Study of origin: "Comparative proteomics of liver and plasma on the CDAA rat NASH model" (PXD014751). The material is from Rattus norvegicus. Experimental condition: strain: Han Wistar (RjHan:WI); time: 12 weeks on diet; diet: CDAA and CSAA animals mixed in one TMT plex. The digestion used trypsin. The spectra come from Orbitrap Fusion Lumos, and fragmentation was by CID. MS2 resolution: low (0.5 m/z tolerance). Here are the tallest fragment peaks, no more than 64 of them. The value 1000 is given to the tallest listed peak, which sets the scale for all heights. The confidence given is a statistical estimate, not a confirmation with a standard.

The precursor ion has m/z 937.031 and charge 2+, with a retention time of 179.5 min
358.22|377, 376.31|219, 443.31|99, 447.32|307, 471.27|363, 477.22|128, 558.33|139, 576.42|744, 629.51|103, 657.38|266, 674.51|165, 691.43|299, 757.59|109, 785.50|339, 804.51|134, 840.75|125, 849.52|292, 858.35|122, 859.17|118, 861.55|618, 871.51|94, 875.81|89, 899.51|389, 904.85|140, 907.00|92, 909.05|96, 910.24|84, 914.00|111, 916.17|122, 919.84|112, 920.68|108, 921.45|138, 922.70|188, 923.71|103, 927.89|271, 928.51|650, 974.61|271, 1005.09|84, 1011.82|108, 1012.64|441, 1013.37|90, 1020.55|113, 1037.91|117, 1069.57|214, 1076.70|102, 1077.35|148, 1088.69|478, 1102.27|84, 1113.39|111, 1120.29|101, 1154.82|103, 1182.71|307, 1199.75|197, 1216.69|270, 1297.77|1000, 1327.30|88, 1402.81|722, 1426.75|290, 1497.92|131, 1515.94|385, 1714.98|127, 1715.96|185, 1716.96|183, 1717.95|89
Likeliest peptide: (tmt)-QIWQNLGLDEAK(tmt), probability 99%
Modifications: a TMT 6/10/11-plex tag on the N-terminus and a TMT 6/10/11-plex tag on K12; Formula: C79[13C]8H139N19[15N]2O24; Theoretical neutral mass: 1872.0511 Da; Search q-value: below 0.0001; From protein: Alanine--tRNA ligase, cytoplasmic (Aars1, P50475); Residues whose order the peaks leave open: none
Peak identities: 358.22 b1; 376.31 y1; 443.31 a2; 447.32 y2; 471.27 b2; 558.33 y3-H2O; 576.42 y3; 629.51 a3; 657.38 b3; 691.43 y4; 785.50 b4; 804.51 y5; 861.55 y6; 871.51 a5; 899.51 b5; 928.51 prec-H2O 2+; 974.61 y7; 1012.64 b6; 1069.57 b7; 1088.69 y8; 1182.71 b8; 1216.69 y9; 1297.77 b9; 1402.81 y10; 1426.75 b10; 1497.92 b11 or y11-H2O; 1515.94 y11